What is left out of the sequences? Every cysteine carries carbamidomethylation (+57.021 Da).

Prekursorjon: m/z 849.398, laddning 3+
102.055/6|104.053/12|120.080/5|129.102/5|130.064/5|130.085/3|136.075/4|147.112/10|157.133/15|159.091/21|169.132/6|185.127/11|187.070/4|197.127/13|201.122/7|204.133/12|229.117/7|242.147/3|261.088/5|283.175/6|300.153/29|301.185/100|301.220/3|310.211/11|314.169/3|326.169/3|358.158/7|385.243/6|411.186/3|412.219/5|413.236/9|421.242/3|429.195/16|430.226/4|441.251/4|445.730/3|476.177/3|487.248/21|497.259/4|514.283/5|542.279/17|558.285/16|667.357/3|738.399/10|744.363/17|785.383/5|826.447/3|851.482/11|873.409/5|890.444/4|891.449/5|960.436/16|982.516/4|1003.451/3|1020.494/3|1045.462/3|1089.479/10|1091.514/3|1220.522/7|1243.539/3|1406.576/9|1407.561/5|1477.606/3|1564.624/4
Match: ALDLEPVIMSAGEMESEWAGEPGK, probability 99%
Mods: none; Chemical formula: C110H172N26O39S2; Monoisotopic mass: 2545.1716 Da; Share of listed intensity explained: 83%; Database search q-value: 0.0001; Protein: Ribulose bisphosphate carboxylase/oxygenase activase, chloroplastic (MARPO_0031s0065, A0A2R6X7L7); Protein's organism: Marchantia polymorpha; Neutral mass: 2545.172 Da; Order taken from the database: A1-L2, P6-V7, G12-E13
Explained peaks: 102.06: imm E, 104.05: imm M, 129.10: y1-H2O, 130.09: y1-NH3, 147.11: y1, 157.13: a2, 159.09: imm W, 169.13: PV-CO internal, 185.13: b2, 187.07: GE internal, 197.13: PV internal, 201.12: LD-CO internal, 204.13: y2, 229.12: LD internal, 261.09: EM internal, 283.18: y3-H2O, 300.15: b3, 301.19: y3, 310.21: PVI internal, 326.17: EPV internal, 358.16: DLE internal, 385.24: a4, 412.22: y4-H2O, 413.24: b4, 430.23: y4, 441.25: PVIM internal, 487.25: y5, 514.28: a5, 542.28: b5, 558.29: y6, 738.40: b7, 744.36: y7, 851.48: b8, 873.41: y8, 960.44: y9, 982.52: b9, 1089.48: y10, 1220.52: y11, 1406.58: y13, 1477.61: y14

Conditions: Source organism: Marchantia polymorpha. Conditions of this sample: run type: fraction series; material: thallus with rhizoids; pooled conditions: Tak-1, Tak-2, Mpfer-1, Mpmri-1; extract: strong cation exchange fractionation; fraction: SCX fraction 5. Enzyme: trypsin. Fragmentation by HCD; spectra measured on Q Exactive Plus.